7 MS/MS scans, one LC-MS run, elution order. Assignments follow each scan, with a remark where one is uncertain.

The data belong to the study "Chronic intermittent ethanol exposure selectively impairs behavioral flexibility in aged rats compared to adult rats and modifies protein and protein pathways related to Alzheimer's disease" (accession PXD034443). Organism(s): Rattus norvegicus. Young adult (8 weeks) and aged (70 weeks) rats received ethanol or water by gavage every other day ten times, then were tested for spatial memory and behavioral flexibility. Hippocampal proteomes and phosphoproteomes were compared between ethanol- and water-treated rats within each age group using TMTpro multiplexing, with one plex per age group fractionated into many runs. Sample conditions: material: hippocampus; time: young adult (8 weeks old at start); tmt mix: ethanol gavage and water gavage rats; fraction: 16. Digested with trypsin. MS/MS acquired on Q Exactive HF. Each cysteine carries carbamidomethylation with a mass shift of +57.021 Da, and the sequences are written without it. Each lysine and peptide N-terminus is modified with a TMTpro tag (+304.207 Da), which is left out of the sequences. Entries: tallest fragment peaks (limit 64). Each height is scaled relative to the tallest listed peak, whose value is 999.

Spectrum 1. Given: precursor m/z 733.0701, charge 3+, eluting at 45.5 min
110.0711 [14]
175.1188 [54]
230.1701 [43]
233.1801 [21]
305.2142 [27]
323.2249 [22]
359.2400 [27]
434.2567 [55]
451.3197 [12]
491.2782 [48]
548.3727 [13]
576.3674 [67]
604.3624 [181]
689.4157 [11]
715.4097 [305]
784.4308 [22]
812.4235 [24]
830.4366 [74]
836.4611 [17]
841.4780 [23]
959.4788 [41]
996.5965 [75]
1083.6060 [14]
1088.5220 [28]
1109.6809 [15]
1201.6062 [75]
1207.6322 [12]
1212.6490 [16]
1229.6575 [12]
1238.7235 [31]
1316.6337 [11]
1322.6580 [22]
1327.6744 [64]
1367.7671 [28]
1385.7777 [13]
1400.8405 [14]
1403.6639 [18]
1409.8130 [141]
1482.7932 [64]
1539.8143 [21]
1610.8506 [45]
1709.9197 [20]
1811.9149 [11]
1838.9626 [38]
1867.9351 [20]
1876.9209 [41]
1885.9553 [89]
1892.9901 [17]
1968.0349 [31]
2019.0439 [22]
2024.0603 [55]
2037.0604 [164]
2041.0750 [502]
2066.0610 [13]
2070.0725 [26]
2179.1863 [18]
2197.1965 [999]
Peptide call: none found

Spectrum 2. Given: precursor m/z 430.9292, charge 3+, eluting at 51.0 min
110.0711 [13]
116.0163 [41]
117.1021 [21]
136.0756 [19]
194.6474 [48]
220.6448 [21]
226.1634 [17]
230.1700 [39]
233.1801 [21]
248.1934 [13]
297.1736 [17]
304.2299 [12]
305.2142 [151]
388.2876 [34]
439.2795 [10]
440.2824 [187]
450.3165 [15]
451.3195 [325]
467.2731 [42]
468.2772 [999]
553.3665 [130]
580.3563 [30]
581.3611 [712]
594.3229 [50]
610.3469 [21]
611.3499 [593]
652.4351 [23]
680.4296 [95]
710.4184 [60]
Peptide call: none found

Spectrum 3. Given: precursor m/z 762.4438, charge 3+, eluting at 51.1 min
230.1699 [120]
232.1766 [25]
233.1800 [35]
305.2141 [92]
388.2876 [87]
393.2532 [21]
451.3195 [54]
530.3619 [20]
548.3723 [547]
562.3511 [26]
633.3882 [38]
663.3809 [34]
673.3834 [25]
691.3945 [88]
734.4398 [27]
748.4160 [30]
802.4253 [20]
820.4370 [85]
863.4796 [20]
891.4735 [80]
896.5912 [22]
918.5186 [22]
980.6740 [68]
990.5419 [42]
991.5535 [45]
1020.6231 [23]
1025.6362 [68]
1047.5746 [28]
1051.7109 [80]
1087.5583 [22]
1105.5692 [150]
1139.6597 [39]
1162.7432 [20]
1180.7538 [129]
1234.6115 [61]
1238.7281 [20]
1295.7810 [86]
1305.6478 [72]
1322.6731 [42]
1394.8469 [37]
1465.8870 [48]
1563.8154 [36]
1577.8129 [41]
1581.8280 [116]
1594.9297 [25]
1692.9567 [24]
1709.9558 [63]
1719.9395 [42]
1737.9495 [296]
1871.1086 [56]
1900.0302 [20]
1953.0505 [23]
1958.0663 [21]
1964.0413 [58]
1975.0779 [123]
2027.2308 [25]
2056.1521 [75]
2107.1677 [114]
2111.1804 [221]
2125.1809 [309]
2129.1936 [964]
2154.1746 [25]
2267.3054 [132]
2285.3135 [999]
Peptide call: no peptide assigned

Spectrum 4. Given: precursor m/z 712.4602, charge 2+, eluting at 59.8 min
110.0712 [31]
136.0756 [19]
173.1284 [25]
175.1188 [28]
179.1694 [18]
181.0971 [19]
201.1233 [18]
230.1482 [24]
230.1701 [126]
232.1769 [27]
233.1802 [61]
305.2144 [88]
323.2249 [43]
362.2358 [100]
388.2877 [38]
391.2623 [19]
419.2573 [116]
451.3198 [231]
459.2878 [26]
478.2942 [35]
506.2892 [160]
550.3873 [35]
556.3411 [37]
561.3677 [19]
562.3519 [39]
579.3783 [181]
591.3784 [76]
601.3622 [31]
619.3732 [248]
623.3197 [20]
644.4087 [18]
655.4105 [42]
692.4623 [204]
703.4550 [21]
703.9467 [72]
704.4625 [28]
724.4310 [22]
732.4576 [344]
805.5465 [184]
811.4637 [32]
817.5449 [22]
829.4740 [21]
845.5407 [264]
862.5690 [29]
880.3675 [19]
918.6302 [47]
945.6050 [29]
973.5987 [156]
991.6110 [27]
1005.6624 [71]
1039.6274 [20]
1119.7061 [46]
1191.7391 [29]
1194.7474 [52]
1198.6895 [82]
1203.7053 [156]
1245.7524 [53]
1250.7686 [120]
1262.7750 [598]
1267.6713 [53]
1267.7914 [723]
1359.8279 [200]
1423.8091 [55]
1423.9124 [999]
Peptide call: NSILLQK
Estimated confidence: 90%
Lower-ranked matches: n/a
Theoretical neutral mass: 1422.9055 Da
Explained peaks: 305.2144 is intact tag, 391.2623 is a1, 419.2573 is b1, 451.3198 is y1, 478.2942 is a2, 506.2892 is b2, 561.3677 is y2-H2O, 562.3519 is y2-NH3, 579.3783 is y2, 591.3784 is a3, 601.3622 is b3-H2O, 619.3732 is b3, 692.4623 is y3, 703.4550 is precursor-H2O++, 703.9467 is precursor-NH3++, 704.4625 is a4, 732.4576 is b4, 805.5465 is y4, 817.5449 is a5, 845.5407 is b5, 918.6302 is y5, 945.6050 is a6, 973.5987 is b6, 1005.6624 is y6, 1423.9124 is precursor

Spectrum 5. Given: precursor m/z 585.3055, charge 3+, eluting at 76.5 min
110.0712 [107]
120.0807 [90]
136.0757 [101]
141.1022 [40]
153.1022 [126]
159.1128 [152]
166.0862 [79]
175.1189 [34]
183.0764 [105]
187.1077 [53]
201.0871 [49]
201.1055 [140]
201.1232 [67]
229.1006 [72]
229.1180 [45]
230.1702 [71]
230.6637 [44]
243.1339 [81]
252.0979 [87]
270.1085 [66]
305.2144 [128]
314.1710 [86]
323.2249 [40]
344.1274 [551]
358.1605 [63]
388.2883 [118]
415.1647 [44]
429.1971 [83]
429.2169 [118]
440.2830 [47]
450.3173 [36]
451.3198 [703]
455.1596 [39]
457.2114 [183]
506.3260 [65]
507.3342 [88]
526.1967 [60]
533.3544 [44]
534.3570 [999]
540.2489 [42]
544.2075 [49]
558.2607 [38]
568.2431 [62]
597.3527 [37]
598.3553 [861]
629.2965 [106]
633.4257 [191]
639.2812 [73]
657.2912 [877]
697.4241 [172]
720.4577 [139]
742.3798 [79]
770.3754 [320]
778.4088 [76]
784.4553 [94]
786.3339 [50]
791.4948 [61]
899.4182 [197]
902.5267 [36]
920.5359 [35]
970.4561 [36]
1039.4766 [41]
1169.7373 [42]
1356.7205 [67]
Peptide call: none found

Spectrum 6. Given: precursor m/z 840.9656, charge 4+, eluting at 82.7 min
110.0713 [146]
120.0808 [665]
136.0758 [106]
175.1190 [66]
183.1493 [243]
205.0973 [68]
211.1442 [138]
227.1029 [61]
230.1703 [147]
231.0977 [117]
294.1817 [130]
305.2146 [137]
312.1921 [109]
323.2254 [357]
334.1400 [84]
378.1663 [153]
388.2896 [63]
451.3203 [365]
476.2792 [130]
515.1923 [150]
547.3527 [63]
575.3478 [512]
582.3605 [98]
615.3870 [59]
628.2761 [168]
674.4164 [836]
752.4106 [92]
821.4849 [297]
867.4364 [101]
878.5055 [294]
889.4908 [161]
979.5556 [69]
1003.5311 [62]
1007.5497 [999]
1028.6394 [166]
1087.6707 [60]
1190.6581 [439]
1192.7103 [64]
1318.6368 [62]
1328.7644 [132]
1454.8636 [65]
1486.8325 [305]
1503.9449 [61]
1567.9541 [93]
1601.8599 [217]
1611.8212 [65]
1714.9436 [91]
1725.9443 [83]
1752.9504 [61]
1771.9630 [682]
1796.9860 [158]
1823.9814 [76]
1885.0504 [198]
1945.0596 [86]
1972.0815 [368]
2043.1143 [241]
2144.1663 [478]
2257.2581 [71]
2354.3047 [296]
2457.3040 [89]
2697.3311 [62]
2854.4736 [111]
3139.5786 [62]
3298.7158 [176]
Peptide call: no peptide assigned

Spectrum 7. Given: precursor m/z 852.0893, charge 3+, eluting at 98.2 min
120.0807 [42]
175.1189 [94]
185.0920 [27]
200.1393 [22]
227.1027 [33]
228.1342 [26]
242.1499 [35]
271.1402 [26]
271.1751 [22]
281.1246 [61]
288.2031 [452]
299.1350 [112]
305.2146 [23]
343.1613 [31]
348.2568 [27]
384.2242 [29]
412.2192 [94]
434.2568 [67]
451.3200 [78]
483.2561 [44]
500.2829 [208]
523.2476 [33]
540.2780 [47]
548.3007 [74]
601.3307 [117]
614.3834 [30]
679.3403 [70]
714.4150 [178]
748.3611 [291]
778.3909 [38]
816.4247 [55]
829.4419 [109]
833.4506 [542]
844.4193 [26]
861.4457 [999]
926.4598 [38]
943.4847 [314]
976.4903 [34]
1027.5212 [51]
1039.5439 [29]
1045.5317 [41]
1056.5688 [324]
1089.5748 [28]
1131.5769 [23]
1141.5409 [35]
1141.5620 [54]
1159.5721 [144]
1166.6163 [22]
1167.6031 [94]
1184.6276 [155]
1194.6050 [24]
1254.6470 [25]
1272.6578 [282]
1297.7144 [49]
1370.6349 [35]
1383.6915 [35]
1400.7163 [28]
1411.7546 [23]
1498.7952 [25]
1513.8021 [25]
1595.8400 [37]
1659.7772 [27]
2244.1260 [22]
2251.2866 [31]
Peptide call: no peptide assigned